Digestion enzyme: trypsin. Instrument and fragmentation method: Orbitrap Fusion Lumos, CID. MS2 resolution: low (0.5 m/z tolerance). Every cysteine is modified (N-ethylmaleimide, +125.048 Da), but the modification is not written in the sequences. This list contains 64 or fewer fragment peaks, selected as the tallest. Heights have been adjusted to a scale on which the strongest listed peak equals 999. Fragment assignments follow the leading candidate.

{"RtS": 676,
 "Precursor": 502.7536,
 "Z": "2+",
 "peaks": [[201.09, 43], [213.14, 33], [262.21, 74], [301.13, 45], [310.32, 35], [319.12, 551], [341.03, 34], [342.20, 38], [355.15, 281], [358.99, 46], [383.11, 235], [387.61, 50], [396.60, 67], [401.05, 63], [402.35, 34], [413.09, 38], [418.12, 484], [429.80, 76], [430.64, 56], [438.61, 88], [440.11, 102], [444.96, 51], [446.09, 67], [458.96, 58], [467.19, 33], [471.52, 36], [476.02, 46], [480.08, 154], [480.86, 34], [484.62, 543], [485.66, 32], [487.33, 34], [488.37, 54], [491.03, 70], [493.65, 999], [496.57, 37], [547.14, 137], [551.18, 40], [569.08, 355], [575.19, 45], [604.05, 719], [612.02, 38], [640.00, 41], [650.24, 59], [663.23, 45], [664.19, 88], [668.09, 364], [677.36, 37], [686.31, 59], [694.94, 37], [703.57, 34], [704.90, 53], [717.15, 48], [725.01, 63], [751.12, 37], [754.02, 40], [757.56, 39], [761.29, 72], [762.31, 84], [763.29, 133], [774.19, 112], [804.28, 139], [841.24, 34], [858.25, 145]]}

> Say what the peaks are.
262.21: y(2)
319.12: y(3)
418.12: y(4)
547.14: y(5)
604.05: y(6)
774.19: y(8)
438.61: y(9)^2
686.31: b(7)
301.13: y(3)-H2O
858.25: y(9)-NH3
383.11: b(4)-H2O
440.11: b(5)-H2O
569.08: b(6)-H2O
668.09: b(7)-H2O
493.65: prec-H2O^2

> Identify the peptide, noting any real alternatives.
ETGLGEVGSR, 99%

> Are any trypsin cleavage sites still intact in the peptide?
No missed sites.

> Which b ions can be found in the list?
b7.

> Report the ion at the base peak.
Assignment for m/z 493.65: prec-H2O^2, i.e. the whole peptide after loss of water.

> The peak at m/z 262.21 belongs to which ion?
m/z 262.21 is assigned as y(2), that is, the last 2 residues (SR), charge 1+.